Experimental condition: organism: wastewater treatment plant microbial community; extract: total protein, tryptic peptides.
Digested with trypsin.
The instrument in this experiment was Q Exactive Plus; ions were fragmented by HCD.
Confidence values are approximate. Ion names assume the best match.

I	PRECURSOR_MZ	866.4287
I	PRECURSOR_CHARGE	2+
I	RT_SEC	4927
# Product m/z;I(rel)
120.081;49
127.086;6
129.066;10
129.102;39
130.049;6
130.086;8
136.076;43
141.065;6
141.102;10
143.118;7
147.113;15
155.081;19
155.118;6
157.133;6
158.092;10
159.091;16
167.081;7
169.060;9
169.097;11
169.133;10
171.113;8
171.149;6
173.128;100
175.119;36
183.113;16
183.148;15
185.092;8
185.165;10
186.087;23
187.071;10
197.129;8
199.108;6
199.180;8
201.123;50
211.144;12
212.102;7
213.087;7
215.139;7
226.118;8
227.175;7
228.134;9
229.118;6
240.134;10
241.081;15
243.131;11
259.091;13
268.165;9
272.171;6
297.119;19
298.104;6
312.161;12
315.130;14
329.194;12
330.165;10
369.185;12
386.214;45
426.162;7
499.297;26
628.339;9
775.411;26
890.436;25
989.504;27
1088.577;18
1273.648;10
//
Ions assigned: 175.119 is y1, 329.194 is y3, 386.214 is y4, 499.297 is y5, 628.339 is y6, 775.411 is y7, 890.436 is y8, 989.504 is y9, 1088.577 is y10, 1273.648 is y12, 201.123 is b2, 330.165 is b3, 158.092 is y1-NH3, 369.185 is y4-NH3, 183.113 is b2-H2O, 173.128 is a2, 127.086 is internal-GP-CO, 143.118 is internal-IG-CO, 155.081 is internal-GP, 169.060 is internal-EG-H2O, 171.113 is internal-IG, 186.087 is internal-GQ, 187.071 is internal-EG, 212.102 is internal-GPG, 215.139 is internal-LE-CO, 228.134 is internal-QV, 241.081 is internal-EE-H2O, 243.131 is internal-LE, 259.091 is internal-EE, 268.165 is internal-IGP, 297.119 is internal-EGQ-H2O, 315.130 is internal-EGQ, 120.081 is imm. F
Sequence: SLEEGQVVDFEIGPGR [99%]
Chemical formula: C75H118N20O27; Mass error: -2.7 ppm; Intensity explained: 67%; Cleavages seen: 12 of 15; Protein match: Cold-shock protein (cspC, R4YZ43)